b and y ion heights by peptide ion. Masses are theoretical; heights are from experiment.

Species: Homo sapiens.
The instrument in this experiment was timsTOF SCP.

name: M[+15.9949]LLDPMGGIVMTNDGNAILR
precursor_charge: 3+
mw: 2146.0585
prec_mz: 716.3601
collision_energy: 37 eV
MZ: [288.203,374.211,472.324,487.257,489.238,586.367,643.389,717.331,758.416,774.352,831.374,872.458,944.458,973.506,1043.526,1104.547,1174.567,1203.615]
h: [55,36,64,58,42,64,24,34,62,55,100,50,47,40,57,40,24,48]
label: ["y2","b3","y4","y9++","b4","y5","y6","b6","y7","b7","b8","y8","b9","y9","b10","y10","b11","y11"]